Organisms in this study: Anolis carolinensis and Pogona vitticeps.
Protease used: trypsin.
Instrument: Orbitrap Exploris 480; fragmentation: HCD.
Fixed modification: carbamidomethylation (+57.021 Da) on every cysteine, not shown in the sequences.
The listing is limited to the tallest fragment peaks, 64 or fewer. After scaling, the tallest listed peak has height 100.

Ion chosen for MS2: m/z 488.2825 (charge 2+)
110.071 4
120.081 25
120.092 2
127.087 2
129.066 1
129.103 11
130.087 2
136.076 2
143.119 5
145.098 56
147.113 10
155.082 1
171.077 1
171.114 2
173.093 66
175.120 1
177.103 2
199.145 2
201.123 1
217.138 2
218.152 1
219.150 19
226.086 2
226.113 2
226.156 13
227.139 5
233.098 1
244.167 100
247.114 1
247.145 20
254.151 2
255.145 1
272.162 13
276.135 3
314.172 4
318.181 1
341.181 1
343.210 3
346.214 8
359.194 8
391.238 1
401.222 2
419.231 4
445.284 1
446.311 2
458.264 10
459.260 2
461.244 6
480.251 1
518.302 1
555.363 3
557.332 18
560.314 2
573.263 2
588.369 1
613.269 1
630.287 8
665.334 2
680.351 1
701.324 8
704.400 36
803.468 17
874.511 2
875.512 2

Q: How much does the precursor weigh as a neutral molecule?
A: 974.550 Da, which is the difference m/z − 1.00728 multiplied by 2.

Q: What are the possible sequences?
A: TAVFVVDPK (high, 99%)

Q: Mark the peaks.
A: {"147.11": "y1 +K", "244.17": "y2 +P", "359.19": "y3 +D", "458.26": "y4 +V", "557.33": "y5 +V", "704.40": "y6 +F", "803.47": "y7 +V", "874.51": "y8 +A", "173.09": "b2 +TA", "272.16": "b3 +V", "419.23": "b4 +F", "518.30": "b5 +V", "129.10": "y1-18", "130.09": "y1-17", "226.16": "y2-18", "227.14": "y2-17", "341.18": "y3-18", "155.08": "b2-18", "254.15": "b3-18", "401.22": "b4-18", "145.10": "a2", "391.24": "a4", "143.12": "int AV-28", "171.11": "int AV", "199.15": "int VV", "219.15": "int VF-28", "247.15": "int VF", "314.17": "int VVD", "318.18": "int AVF", "346.21": "int VFV", "445.28": "int VFVV", "461.24": "int FVVD", "120.08": "Imm-F"}